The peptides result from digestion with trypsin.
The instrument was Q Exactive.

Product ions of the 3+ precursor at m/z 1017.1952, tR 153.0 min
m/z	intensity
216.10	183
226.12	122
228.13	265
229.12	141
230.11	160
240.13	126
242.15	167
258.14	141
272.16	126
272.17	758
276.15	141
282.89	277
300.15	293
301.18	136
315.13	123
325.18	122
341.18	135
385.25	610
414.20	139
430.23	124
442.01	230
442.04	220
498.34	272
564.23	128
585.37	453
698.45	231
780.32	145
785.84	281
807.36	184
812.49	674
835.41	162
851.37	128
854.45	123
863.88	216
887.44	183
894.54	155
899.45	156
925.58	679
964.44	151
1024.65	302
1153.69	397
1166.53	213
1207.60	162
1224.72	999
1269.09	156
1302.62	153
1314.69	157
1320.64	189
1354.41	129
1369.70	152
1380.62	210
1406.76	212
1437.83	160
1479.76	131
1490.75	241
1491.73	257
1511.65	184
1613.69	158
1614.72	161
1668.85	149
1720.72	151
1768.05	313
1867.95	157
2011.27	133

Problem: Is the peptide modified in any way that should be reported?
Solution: No, none.

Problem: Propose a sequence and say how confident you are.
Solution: ALDMGLPHEAMVDMTGGVAEVLNISLLPR
ID confidence: strong

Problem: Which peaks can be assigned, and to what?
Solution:
y11 1224.72
y2 272.17
y8 925.58
y7 812.49
y3 385.25
y5 585.37
y10 1153.69
y9 1024.65
b3 300.15
y4 498.34
int LN 228.13
y6 698.45
b17(2+) 863.88
b11 1166.53
b13 1380.62
b14 1511.65
int TGG 216.10
b8 835.41
y14 1437.83
b9 964.44
int LD 229.12
a3 272.16

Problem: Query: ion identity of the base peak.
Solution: mz=1224.72; ion=y11; description=the last 11 residues (AEVLNISLLPR), charge 1+

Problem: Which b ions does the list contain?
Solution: b3, b8, b9, b11, b13, b14 and b17.

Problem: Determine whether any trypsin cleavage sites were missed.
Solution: None present.

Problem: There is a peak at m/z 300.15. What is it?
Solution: You are looking at b3 at m/z 300.15, which corresponds to the first 3 residues (ALD), charge 1+.